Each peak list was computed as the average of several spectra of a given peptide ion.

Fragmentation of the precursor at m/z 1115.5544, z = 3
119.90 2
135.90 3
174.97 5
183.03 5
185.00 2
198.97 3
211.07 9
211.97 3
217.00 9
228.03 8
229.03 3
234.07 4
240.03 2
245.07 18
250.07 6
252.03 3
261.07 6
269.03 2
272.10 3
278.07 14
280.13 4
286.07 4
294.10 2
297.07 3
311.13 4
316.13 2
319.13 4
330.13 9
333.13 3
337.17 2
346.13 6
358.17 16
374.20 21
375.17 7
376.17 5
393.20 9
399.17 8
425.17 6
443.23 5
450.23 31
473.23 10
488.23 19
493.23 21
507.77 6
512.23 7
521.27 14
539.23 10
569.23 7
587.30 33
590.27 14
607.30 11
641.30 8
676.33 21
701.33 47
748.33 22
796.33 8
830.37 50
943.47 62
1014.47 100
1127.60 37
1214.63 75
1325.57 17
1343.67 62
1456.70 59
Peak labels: 1014.47 y_9; 1214.63 y_11; 943.47 y_8; 1343.67 y_12; 1456.70 y_13; 830.37 y_7; 701.33 y_6; 1127.60 y_10; 587.30 y_5; 450.23 y_4; 748.33 b_6; 493.23 a_4; 245.07 b_2; 1325.57 y_12-H2O; 358.17 b_3; 521.27 b_4; 607.30 a_5; 330.13 a_3; 393.20 y_3; 569.23 y_5-H2O; 507.77 y_9(2+); 174.97 y_1; 294.10 y_5(2+)
Plausible peptides:
* FPLYNLGFGNNLNYNFLESLALENHGFAR, probability 0.99
Elemental formula: C156H222N40O43; Calculated mass: 3343.6414 Da; Order taken from the database: F1-P2, N5-L6, G7-F16, F27-A28

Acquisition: The origin of the sample is Rattus norvegicus. The peptide ions were fragmented by CID. MS2 resolution: low (0.5 m/z tolerance).